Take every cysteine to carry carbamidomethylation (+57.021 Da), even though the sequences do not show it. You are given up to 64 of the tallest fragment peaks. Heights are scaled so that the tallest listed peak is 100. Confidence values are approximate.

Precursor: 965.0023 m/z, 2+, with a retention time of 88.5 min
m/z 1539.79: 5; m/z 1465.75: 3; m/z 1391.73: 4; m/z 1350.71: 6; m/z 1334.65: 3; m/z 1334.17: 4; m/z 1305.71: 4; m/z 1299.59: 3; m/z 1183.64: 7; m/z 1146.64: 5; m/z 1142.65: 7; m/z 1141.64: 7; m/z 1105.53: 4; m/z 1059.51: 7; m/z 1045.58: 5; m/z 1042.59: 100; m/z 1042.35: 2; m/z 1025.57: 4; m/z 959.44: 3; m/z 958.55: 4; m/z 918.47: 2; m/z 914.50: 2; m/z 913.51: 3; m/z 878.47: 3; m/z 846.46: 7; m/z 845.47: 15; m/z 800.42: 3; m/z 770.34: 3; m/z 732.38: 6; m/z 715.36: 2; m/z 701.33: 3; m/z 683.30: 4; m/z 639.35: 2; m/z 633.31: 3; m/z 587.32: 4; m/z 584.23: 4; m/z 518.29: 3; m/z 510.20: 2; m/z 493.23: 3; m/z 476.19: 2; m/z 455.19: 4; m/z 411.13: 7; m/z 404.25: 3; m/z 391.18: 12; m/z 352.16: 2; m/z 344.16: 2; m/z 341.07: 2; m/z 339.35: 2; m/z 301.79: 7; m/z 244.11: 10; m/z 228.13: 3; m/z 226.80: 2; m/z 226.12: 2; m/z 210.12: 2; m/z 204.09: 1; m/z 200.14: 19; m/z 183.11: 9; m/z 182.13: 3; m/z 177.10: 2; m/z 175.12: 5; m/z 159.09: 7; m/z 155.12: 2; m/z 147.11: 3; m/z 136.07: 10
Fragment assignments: 136.07: imm Y | 147.11: y1 | 159.09: imm W | 244.11: b2 | 344.16: internal-GATN | 352.16: internal-GFF | 391.18: b3 | 404.25: y4 | 770.34: b6-H2O | 846.46: y9 | 1025.57: y11-NH3 | 1042.59: y11 | 1141.64: y12 | 1142.65: y12 13C | 1391.73: y14
What it could be:
1) WGFFSYVPVGATNVGSIK (high)
Elemental formula: C93H133N21O24
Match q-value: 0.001
Source protein: Phosphatidylserine decarboxylase proenzyme 1, mitochondrial (PSD1, A0A8S8ZAK4)
Position in protein: 406-423
Precursor neutral mass: 1927.990 Da
Probable co-eluting peptide: QVPDNQEVYIDKDGFTSIIVDITER, 3+, precursor 965.49. Ions: 175.12: y1 | 228.13: b2 | 518.29: y4 | 732.38: y6 | 845.47: y7 | 958.55: y8 | 1045.58: y9 | 1146.64: y10 | 1465.75: y13

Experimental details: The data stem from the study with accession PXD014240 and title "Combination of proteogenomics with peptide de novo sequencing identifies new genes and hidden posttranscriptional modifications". The analysed material came from Sordaria macrospora. Sample conditions: strain: R19027 (wild type); genotype: wild type; genome: PRJNA391581; material: mycelium; time: 7 days; medium: BMM liquid medium; method: trypsin digestion, pH 8. Proteolysis: trypsin.